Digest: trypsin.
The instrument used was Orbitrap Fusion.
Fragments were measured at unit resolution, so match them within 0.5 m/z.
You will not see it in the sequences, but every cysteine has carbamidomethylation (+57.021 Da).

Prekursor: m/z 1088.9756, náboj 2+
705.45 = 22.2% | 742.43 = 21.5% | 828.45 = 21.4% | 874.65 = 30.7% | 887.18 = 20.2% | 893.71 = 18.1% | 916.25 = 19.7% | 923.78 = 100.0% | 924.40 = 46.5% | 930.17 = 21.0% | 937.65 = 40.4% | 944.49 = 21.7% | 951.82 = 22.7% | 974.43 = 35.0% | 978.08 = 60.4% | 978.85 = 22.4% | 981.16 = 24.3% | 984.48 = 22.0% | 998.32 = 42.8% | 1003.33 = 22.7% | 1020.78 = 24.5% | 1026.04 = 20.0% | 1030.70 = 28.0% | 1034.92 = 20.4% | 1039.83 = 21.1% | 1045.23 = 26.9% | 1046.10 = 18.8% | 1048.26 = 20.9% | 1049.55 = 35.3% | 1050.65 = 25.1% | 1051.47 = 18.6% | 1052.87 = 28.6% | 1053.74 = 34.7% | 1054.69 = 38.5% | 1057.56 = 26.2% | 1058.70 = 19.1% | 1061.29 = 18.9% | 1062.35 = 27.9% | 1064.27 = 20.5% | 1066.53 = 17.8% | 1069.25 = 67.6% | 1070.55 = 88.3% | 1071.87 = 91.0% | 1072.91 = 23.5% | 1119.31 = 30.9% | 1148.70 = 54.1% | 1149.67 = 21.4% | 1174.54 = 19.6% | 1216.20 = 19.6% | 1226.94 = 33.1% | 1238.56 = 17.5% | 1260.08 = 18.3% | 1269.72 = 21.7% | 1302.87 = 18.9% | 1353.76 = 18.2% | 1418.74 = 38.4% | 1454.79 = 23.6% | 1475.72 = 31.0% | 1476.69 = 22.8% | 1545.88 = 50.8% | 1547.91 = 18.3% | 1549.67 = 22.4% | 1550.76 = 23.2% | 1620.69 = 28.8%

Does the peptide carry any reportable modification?
No.

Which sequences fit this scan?
SENPEAMDEDEVEEIAEIK (confidence 99%)

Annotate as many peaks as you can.
y16++ (924.40), y12+ (1418.74), b13+ (1475.72), b8+ (874.65), y14+ (1620.69), y17++ (981.16), y13+ M+1 (1550.76), b13+ M+1 (1476.69), b9+ (1003.33), y13+ (1549.67), b7-NH3+ (742.43), y10+ (1174.54)

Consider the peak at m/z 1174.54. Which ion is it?
The annotation at m/z 1174.54 is y10+, which stands for the last 10 residues (DEVEEIAEIK), charge 1+.